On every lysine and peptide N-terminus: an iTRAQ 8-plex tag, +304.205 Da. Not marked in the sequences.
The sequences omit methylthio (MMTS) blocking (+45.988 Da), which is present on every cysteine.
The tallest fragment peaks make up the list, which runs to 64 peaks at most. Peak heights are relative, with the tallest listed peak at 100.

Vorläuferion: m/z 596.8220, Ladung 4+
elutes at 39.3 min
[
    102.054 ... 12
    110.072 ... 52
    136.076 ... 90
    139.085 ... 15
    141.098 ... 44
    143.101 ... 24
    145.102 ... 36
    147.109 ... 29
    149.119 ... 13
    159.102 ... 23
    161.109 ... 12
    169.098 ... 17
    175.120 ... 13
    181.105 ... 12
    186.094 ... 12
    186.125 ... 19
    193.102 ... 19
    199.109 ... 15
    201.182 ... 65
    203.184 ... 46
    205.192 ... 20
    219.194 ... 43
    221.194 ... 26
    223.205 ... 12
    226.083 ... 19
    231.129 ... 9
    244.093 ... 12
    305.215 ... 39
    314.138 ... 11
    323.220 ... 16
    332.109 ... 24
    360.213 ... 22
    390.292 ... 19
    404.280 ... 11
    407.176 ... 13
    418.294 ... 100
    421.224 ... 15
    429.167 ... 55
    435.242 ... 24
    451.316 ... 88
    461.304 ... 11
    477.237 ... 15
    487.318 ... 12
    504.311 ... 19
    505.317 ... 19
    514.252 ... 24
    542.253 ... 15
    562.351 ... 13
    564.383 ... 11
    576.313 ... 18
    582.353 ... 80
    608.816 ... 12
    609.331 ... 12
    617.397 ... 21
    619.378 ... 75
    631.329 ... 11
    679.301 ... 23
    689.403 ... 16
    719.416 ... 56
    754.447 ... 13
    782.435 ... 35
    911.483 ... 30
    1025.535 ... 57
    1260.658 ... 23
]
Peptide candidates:
1. ISGGYENVPTDDIHMK, high
Modifications: only the fixed ones; Formula: C90[13C]14H166N26[15N]2O33S; Calculated mass: 2383.2303 Da; Precursor error: +12.0 ppm; Share of listed intensity explained: 50%; Cleavages seen: 10 of 15; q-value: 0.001; Organism: Homo sapiens
Interpreted peaks:
b1	418.294
Imm-Y	136.076
y1	451.316
y2	582.353
b4	619.378
b7	1025.535
y3	719.416
Imm-H	110.072
cleaved tag	305.215
b5	782.435
b6	911.483
int. TDD	332.109
y8	1260.658
int. PTDDIH	679.301
y3(2+)	360.213
int. EN-H2O	226.083
int. PT	199.109
b3	562.351
b2-H2O	487.318
int. EN	244.093
Imm-E	102.054

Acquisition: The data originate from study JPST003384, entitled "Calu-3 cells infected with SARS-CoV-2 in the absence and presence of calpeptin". Taxon: Homo sapiens. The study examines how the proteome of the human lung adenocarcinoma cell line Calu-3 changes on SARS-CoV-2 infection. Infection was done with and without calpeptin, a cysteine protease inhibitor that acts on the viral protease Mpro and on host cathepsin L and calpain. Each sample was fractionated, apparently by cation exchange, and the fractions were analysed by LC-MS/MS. Conditions of this sample: strain: Calu-3; material: cells. enzyme=trypsin. The spectra were recorded on TripleTOF 5600.